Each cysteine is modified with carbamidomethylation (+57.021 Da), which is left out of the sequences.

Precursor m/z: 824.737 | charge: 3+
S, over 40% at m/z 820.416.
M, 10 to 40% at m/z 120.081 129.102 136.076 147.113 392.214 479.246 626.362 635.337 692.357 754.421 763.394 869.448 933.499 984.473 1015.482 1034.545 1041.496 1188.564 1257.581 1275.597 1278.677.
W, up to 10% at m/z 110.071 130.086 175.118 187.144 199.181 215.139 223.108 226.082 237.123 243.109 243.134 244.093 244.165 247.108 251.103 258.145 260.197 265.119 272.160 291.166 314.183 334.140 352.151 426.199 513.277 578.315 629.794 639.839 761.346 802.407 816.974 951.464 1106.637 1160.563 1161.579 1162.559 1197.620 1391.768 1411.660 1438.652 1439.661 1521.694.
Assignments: 120.08 (immonium F), 129.10 (y1-18), 130.09 (y1-17), 136.08 (immonium Y), 147.11 (y1), 187.14 (int(TL-28)), 215.14 (int(TL)), 223.11 (int(SY-28)), 226.08 (int(NE-18)), 237.12 (int(YT-28)), 243.11 (int(GAGG)), 243.13 (int(EI)), 244.09 (int(NE)), 247.11 (int(YT-18)), 251.10 (int(SY)), 265.12 (int(YT)), 272.16 (int(TLG)), 291.17 (y3), 334.14 (int(SYT-18)), 352.15 (int(SYT)), 392.21 (y4), 479.25 (y5), 513.28 (b4), 578.32 (y6), 626.36 (b5), 629.79 (b11-17^2), 635.34 (y7), 692.36 (y8), 754.42 (b6), 761.35 (b13-18^2), 763.39 (y9), 802.41 (y10-18), 820.42 (y10), 869.45 (b7), 933.50 (y11), 984.47 (b8), 1034.55 (y12), 1041.50 (b9), 1160.56 (a10), 1188.56 (b10), 1197.62 (y13), 1257.58 (b11-18), 1275.60 (b11), 1438.65 (b12), 1439.66 (b12 M+1), 1521.69 (b13-18)
ID: LRNEIQDN[Deamidated]GFSYTLGAGGVSTGSK
Posterior probability: 99%
Also possible: nothing close
Modifications: deamidation on N8
Formula: C105H166N30O39
Theoretical neutral mass: 2471.1928 Da
Matched intensity: 86%
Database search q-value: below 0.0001
Residues whose order the peaks leave open: L1-E4, G22-S23

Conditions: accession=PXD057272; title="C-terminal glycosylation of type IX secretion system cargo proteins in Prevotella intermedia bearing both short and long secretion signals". The sample was obtained from Prevotella intermedia ATCC 25611 = DSM 20706. Experimental condition: strain: ATCC 25611; medium: brain-heart infusion and tryptic soy broth with hemin, vitamin K and cysteine; time: 24 h growth. Digestion enzyme: trypsin. The spectra were recorded on Orbitrap Fusion Lumos.